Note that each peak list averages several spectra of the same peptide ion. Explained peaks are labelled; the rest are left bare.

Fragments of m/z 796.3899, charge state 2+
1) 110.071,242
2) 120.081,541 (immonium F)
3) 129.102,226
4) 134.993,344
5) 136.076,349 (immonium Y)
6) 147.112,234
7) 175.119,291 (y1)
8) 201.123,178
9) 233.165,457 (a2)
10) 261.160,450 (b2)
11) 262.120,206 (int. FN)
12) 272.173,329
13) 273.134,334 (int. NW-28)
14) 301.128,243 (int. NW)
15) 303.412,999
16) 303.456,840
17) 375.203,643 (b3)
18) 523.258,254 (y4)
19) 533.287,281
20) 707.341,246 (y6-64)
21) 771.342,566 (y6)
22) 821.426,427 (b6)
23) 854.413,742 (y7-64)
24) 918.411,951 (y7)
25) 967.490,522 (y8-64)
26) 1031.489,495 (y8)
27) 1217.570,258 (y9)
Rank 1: IFNWLFTM[Oxidation]YQGR
Est. probability: 0.99
Mods: oxidation on M8; Elemental formula: C76H106N18O18S; Theoretical neutral mass: 1590.7653 Da; Intensity explained: 68%; Backbone bonds with an ion: 7 of 11; Protein: Cytochrome bo(3) ubiquinol oxidase subunit 1 (cyoB, P0ABI8); Protein positions: 363-374; Taxon: Escherichia coli; Stretches of unproven order: I1-F2, T7-M8, Y9-G11

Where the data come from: The sample was prepared from Escherichia coli. The method of fragmentation was HCD.